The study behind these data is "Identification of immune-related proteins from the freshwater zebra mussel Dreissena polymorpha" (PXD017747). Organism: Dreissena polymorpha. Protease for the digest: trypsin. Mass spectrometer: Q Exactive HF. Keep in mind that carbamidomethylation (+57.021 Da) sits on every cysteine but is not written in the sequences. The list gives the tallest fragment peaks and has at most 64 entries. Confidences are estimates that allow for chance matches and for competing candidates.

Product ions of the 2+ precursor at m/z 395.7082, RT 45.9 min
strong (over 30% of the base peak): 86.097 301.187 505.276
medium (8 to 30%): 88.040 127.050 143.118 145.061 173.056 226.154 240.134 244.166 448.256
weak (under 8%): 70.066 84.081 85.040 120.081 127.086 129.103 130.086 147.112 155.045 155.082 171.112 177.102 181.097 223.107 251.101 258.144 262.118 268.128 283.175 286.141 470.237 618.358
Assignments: {"147.112": "y1 +K", "244.166": "y2 +P", "301.187": "y3 +G", "448.256": "y4 +F", "505.276": "y5 +G", "618.358": "y6 +L", "173.056": "b2 +DG", "286.141": "b3 +L", "129.103": "y1-H2O", "130.086": "y1-NH3", "226.154": "y2-H2O", "283.175": "y3-H2O", "155.045": "b2-H2O", "268.128": "b3-H2O", "88.040": "a1", "145.061": "a2", "258.144": "a3", "127.086": "internal-GP-CO", "143.118": "internal-GL-CO", "155.082": "internal-GP", "171.112": "internal-GL", "262.118": "internal-GFG", "70.066": "imm. P", "84.081": "imm. K-NH3", "86.097": "imm. L/I", "120.081": "imm. F"}
Shortlist: {"DGLGFGPK": "very high, 99%"}
Mods: none | Chemical formula: C36H55N9O11 | Precursor error: -0.3 ppm | Backbone bonds with an ion: 6 of 7 | From protein: Transgelin (DPMN_050046, A0A9D4CG07) | Location: 139-146 | Organism: Dreissena polymorpha | Observed mass: 789.402 Da | Stretches of unproven order: D1-G2